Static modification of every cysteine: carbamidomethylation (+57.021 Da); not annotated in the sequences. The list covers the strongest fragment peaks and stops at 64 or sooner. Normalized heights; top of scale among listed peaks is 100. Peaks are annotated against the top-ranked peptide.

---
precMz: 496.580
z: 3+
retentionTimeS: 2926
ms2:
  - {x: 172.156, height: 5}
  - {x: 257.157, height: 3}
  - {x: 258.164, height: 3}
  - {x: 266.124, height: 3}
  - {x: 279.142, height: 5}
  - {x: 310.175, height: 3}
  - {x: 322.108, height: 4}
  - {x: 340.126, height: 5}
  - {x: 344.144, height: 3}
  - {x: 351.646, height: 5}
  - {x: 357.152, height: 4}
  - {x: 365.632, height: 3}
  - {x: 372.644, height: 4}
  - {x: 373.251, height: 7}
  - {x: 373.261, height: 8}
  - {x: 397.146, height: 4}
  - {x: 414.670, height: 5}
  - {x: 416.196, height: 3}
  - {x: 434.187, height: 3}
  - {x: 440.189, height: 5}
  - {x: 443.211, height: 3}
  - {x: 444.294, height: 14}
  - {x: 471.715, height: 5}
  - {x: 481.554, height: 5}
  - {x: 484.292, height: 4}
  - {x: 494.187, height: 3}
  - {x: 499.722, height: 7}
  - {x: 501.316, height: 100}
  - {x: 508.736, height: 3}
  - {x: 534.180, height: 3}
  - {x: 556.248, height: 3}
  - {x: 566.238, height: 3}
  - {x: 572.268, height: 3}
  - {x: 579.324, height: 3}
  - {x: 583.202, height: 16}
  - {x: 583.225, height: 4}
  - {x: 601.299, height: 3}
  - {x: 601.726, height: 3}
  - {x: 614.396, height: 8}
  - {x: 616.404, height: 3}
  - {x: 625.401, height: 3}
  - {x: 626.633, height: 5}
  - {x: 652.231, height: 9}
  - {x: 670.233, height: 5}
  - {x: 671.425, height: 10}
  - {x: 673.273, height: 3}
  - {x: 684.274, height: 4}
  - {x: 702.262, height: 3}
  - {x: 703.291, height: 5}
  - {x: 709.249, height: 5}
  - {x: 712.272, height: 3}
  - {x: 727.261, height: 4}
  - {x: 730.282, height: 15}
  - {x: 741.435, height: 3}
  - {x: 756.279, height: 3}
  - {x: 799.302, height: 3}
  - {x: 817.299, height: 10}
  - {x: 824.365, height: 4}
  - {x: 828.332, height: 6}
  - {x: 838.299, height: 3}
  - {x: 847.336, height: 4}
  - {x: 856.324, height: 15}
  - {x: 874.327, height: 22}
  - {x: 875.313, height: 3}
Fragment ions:
m/z 257.157: y2-17
m/z 266.124: int(HQ)
m/z 340.126: b3
m/z 373.251: y3
m/z 444.294: y4
m/z 484.292: y5-17
m/z 501.316: y5
m/z 583.202: b5
m/z 614.396: y6
m/z 671.425: y7
m/z 712.272: b6-18
m/z 730.282: b6
m/z 741.435: y8-17
m/z 799.302: b7-18
m/z 817.299: b7
m/z 856.324: b8-18
m/z 874.327: b8
Peptide matches:
  SDHQDFSGIGAVVR (0.99)
Mods: none | Monoisotopic mass: 1486.7165 Da | From protein: Susd and RagB outer membrane lipoprotein (SAMN05444388_10227, A0A1M5IBB6) | Position in protein: 328-341

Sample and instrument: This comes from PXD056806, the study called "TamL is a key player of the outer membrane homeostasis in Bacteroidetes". Sample organism: Flavobacterium johnsoniae. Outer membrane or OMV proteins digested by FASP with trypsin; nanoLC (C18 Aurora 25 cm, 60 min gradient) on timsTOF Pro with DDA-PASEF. Sample conditions: medium: CYE medium. The protease used was trypsin. Measured on timsTOF Pro.